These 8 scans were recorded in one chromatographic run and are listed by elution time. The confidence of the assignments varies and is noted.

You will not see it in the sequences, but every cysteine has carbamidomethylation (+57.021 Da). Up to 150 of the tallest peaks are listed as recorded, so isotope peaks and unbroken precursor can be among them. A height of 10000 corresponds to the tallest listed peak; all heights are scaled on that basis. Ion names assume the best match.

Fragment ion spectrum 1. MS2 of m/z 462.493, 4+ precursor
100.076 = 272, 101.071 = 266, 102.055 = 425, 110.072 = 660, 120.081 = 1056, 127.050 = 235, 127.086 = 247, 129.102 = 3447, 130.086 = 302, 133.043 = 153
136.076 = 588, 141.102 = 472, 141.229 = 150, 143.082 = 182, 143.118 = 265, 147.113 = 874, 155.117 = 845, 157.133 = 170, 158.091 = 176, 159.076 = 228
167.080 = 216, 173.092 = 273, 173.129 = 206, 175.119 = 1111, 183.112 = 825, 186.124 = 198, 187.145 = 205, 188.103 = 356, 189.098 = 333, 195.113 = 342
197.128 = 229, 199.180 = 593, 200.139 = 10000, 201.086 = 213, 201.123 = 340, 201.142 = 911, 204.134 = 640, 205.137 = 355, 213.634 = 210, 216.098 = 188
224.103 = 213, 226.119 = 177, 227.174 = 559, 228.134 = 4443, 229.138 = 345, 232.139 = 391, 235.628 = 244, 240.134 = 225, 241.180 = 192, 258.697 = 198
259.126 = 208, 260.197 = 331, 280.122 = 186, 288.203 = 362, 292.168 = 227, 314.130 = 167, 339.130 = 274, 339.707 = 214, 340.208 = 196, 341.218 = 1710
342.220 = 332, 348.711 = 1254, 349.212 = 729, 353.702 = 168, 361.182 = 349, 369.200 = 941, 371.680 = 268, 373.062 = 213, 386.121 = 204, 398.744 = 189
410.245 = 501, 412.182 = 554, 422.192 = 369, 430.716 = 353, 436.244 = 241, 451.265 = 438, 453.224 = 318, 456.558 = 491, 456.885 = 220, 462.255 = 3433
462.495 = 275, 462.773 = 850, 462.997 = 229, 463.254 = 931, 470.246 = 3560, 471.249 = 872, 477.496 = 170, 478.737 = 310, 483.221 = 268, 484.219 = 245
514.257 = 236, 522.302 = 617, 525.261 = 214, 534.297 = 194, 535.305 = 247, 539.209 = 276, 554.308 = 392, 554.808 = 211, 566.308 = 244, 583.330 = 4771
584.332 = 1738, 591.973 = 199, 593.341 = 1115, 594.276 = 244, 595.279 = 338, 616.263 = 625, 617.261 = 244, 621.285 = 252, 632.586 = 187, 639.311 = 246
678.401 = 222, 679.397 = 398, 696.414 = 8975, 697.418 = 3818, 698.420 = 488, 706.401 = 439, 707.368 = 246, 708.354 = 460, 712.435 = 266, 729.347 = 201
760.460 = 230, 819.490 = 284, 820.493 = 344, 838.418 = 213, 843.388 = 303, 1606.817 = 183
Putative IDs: unidentified

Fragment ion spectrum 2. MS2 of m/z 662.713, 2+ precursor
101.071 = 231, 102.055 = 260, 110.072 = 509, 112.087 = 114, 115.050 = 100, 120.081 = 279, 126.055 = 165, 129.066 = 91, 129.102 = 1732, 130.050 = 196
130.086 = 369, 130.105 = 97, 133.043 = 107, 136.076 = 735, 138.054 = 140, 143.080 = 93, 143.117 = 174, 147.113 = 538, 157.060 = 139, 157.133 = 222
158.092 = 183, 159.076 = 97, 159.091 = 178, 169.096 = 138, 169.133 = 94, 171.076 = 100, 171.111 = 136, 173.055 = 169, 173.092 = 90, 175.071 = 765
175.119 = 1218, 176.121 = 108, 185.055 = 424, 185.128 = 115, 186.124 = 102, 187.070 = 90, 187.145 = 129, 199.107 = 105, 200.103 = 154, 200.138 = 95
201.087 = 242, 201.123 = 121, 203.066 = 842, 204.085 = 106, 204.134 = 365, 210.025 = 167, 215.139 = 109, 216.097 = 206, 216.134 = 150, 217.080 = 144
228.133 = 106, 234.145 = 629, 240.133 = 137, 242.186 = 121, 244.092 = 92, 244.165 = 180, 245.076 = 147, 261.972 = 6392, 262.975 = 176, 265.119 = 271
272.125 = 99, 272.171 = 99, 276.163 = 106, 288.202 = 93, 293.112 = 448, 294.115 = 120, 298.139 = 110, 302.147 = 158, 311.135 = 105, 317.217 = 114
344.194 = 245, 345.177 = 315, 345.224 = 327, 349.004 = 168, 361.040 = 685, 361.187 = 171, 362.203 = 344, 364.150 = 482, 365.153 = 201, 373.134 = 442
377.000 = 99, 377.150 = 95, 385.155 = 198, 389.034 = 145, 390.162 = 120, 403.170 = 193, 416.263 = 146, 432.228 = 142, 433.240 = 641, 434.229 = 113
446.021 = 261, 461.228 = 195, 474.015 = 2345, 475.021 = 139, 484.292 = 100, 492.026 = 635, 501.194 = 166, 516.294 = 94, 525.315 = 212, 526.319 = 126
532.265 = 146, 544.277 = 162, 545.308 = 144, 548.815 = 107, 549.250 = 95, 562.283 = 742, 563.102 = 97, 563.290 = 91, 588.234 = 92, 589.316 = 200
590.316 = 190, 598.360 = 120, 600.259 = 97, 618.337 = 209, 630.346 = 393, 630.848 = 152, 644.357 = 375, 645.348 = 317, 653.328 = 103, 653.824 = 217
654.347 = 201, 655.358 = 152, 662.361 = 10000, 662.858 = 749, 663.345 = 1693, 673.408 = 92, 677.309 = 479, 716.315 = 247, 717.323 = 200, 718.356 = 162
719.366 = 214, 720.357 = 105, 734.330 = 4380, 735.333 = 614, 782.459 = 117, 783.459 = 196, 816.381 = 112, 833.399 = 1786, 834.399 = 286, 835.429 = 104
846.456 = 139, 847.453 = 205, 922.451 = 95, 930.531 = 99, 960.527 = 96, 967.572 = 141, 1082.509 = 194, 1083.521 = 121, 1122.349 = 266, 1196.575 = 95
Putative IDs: unassigned
Some peaks fit a peptide that may have been co-isolated: YEALKEPM(ox)VAR (2+), giving y1 at 175.119; b2 at 293.112; y3 at 345.224; b3 at 364.150; y5 at 589.316; y6 at 718.356; y7 at 846.456

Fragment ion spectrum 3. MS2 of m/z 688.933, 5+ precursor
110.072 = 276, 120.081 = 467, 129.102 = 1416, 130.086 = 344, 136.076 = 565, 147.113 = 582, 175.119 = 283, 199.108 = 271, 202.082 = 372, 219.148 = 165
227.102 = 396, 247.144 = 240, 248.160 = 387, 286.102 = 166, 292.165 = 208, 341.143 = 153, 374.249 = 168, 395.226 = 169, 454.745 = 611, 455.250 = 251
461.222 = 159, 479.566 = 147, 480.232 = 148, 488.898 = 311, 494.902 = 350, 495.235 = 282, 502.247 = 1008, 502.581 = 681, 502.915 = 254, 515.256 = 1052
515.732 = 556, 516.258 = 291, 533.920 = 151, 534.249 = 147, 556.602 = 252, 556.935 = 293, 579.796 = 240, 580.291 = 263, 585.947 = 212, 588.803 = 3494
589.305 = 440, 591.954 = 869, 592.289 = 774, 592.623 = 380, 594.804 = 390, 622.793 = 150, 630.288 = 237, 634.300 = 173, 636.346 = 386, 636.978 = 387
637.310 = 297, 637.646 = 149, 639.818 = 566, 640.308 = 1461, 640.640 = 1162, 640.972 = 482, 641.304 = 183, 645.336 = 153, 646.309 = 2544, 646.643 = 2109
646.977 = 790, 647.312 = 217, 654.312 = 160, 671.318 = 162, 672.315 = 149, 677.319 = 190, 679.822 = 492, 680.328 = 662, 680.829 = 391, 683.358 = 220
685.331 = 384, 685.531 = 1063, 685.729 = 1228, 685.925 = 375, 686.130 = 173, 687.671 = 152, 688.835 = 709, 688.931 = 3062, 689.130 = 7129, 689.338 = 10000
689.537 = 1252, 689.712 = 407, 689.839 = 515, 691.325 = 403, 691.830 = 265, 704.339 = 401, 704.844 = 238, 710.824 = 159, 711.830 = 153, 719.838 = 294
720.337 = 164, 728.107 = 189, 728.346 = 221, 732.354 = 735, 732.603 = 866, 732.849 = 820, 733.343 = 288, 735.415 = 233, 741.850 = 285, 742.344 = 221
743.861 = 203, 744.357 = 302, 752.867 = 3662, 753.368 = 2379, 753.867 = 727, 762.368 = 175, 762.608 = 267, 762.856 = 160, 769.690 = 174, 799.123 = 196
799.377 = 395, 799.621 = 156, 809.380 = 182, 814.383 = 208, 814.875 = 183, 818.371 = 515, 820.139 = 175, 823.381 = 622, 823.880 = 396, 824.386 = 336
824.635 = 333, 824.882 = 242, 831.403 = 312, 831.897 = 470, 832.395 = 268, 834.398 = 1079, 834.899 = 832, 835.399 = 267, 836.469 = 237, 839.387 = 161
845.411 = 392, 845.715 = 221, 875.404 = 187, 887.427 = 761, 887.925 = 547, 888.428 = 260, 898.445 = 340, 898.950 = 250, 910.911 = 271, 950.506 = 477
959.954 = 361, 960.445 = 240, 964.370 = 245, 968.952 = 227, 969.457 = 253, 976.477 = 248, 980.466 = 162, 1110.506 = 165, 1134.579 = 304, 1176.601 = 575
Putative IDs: none found

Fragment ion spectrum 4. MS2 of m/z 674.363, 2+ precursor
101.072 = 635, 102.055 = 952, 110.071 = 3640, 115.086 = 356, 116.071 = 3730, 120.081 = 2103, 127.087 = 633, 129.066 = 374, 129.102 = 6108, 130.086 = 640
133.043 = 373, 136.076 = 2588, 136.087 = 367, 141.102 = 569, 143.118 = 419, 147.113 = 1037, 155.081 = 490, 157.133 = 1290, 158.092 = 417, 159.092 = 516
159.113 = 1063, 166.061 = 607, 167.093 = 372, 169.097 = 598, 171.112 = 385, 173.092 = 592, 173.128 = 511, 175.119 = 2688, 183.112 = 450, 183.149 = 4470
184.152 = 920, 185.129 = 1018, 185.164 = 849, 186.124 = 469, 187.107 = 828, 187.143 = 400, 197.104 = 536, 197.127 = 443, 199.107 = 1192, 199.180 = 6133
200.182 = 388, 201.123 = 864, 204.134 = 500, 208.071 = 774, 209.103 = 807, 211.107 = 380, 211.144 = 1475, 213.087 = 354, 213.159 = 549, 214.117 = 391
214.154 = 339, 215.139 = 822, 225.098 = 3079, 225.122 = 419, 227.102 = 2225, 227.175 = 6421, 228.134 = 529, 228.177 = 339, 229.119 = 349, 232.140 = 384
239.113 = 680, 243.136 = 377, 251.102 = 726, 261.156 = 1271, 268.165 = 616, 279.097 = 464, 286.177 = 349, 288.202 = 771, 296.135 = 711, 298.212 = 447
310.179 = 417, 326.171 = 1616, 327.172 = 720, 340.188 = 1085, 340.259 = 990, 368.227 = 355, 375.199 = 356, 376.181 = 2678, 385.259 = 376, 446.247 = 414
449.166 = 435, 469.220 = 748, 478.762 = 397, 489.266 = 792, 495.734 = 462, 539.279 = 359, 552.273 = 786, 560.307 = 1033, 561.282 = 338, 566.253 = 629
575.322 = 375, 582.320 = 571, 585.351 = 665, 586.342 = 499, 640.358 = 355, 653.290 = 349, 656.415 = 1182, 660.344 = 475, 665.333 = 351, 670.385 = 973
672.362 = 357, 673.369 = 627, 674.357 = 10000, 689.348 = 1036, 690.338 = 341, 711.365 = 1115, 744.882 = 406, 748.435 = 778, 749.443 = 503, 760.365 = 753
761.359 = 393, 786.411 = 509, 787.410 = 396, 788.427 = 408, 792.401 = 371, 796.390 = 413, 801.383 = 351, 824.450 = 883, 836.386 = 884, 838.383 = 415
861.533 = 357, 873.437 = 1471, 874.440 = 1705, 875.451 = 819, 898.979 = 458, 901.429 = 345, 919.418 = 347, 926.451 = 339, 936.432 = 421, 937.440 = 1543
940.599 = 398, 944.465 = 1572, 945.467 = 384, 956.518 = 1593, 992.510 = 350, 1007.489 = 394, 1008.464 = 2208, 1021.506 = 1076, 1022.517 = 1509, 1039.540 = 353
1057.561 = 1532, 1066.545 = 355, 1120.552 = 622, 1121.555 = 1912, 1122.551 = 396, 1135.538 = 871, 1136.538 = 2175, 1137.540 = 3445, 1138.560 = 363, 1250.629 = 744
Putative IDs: no confident match

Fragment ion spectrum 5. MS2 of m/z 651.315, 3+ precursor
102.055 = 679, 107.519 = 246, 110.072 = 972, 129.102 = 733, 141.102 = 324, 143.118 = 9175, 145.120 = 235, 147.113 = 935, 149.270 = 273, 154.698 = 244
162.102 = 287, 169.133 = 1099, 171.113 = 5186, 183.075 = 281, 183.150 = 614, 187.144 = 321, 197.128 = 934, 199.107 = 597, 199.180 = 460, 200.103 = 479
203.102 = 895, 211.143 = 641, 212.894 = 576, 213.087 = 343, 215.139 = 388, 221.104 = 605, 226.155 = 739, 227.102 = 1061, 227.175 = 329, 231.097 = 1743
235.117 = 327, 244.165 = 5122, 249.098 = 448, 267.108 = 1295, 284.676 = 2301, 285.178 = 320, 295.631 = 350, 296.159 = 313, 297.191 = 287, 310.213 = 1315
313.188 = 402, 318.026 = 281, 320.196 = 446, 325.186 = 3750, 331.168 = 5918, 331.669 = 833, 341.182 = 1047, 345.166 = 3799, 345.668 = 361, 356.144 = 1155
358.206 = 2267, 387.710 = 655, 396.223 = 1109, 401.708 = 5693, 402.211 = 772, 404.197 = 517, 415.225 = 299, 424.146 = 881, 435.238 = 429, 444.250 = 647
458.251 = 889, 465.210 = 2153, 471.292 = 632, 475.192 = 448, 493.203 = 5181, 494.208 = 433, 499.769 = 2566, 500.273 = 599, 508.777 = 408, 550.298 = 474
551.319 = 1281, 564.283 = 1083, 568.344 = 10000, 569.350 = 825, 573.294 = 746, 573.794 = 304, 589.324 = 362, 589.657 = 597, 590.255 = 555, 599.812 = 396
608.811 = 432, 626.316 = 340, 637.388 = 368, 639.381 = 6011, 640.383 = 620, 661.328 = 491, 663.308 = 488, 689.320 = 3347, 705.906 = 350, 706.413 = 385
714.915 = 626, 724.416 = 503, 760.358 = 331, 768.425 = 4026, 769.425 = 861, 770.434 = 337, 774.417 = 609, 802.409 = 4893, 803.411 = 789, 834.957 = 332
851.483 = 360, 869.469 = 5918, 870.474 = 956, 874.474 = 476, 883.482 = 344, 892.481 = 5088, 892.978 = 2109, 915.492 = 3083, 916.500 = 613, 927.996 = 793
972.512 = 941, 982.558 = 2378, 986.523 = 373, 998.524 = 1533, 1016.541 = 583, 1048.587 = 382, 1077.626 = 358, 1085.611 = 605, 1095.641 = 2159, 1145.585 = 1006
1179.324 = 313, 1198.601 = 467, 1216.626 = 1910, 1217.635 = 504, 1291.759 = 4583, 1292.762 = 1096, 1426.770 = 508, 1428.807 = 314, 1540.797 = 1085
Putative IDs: no peptide assigned
Some peaks fit a peptide that may have been co-isolated: VAPEEHPVLLTEAPLNPK (3+), giving y1 at 147.113; b2 at 171.113; y2 at 244.165; y3 at 358.206; y4 at 471.292; y5 at 568.344; y6 at 639.381; b6 at 663.308; b7 at 760.358; y7 at 768.425; y8 at 869.469; b9 at 972.512; y9 at 982.558; y10 at 1095.641; y12 at 1291.759

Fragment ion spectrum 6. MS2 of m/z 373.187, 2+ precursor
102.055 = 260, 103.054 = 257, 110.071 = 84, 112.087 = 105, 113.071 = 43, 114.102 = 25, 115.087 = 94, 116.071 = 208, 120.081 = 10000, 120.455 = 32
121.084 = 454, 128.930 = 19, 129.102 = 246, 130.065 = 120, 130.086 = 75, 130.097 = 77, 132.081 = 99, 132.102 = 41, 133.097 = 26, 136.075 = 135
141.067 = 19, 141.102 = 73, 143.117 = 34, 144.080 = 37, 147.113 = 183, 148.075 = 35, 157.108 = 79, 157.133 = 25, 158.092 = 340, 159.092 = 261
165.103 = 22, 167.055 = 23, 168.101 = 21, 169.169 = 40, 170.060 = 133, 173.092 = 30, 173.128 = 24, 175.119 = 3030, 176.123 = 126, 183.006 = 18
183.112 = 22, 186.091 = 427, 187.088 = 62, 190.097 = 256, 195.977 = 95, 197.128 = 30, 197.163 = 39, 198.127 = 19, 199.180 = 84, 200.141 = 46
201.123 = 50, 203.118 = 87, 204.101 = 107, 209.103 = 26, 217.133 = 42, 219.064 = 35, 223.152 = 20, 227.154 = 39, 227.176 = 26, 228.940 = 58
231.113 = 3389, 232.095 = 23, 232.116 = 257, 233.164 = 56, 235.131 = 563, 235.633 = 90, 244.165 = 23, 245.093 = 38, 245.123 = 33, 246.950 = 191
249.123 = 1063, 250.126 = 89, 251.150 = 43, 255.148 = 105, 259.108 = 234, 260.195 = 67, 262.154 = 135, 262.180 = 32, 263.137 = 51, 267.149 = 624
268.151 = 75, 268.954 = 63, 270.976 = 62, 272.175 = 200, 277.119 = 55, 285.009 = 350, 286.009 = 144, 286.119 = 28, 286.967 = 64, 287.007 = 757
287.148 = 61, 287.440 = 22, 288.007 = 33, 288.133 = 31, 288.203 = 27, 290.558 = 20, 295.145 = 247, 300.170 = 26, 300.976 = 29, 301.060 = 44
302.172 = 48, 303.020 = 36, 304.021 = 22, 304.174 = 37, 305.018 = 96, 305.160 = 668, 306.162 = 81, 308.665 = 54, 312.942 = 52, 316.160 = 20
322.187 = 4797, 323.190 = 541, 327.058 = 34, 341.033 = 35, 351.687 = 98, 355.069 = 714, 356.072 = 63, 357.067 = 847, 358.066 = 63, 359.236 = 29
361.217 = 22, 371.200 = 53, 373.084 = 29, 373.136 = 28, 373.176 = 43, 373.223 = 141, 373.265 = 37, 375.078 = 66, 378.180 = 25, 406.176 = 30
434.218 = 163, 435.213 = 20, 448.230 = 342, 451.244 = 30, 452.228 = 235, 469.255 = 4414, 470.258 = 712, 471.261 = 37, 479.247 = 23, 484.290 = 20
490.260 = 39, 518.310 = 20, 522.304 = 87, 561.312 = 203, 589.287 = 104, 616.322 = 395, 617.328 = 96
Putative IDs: unknown

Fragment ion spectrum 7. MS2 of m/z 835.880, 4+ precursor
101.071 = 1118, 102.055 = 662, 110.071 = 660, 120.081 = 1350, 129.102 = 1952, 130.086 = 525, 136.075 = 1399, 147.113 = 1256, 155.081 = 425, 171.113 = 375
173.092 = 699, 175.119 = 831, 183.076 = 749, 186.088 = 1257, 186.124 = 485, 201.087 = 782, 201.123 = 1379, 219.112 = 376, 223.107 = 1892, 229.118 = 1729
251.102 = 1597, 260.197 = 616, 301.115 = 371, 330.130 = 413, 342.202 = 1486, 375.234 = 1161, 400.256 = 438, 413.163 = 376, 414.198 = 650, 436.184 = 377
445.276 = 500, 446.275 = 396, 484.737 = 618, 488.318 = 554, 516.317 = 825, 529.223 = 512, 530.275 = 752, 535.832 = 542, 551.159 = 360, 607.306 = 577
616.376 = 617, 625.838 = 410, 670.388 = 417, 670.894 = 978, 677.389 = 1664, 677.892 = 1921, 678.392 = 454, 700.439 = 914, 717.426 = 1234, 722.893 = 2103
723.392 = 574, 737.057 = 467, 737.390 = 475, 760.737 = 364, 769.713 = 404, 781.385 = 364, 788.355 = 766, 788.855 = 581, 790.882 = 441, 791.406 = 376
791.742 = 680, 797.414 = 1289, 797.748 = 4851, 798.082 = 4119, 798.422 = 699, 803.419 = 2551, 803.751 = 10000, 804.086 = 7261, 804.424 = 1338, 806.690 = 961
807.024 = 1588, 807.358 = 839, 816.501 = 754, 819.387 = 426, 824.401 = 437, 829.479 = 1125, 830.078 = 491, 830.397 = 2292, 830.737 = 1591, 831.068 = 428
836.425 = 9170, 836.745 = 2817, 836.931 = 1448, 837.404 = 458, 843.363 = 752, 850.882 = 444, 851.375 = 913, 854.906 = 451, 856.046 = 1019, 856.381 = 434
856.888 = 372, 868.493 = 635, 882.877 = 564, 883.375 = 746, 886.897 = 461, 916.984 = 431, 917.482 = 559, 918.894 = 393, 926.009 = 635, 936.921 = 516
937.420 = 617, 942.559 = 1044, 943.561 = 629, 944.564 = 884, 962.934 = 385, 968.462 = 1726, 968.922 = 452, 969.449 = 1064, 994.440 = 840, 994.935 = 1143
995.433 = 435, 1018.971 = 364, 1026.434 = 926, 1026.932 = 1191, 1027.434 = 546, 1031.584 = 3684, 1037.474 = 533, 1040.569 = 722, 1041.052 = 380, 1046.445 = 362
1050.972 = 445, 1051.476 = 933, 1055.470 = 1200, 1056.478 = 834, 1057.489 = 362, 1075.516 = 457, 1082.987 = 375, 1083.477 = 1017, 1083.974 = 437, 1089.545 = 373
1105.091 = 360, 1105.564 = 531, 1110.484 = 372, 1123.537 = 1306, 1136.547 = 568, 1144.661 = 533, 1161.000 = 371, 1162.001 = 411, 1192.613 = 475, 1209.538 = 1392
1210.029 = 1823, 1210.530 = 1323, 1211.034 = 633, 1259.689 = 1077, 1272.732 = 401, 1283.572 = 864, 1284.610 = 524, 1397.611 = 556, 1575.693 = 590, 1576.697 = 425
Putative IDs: none found

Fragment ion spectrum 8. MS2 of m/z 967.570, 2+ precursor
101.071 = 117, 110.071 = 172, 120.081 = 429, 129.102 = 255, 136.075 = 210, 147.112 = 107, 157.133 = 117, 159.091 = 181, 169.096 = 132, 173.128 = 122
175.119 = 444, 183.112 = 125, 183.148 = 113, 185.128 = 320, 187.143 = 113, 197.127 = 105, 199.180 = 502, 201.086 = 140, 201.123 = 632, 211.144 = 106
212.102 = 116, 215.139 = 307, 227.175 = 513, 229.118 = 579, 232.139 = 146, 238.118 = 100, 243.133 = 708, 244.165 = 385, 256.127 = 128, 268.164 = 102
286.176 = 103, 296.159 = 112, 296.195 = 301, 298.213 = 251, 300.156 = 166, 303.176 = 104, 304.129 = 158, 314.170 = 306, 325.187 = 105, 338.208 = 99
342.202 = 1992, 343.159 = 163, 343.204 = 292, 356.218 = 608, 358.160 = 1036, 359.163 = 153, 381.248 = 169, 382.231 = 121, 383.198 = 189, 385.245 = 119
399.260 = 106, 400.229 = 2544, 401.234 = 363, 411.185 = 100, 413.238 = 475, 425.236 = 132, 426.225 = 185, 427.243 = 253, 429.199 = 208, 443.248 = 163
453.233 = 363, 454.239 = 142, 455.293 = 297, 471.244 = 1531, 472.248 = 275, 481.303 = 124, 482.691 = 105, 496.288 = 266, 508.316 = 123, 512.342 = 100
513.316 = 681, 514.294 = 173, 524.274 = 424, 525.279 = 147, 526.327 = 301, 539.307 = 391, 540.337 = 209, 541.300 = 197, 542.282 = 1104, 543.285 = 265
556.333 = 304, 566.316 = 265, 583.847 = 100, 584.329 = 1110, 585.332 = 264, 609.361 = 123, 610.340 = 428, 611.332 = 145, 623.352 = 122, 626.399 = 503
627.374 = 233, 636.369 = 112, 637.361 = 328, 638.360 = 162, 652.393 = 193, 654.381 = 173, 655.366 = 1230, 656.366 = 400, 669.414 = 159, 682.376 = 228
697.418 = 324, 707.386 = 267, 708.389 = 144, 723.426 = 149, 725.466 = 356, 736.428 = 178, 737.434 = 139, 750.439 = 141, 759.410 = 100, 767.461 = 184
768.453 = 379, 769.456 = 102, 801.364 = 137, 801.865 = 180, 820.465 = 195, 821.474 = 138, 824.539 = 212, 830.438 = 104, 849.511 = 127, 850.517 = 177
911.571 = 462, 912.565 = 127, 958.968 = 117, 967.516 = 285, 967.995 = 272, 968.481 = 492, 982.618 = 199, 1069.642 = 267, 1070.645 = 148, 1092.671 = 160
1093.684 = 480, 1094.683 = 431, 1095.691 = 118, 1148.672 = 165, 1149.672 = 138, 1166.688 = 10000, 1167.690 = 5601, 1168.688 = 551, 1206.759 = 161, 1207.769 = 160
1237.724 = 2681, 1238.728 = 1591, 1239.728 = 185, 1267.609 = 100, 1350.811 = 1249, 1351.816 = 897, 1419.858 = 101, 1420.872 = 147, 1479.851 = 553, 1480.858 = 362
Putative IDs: no peptide assigned

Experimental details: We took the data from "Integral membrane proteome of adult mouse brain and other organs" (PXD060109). Origin (species): Mus musculus. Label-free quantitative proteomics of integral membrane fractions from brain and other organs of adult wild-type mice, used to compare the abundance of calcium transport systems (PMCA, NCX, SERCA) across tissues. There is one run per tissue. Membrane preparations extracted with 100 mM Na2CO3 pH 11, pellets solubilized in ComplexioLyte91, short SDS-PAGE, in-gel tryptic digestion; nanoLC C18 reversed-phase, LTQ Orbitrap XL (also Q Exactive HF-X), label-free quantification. Sample details: genotype: wild type; material: lung; extract: integral membrane fraction (carbonate-extracted); time: adult. Digestion was done with trypsin.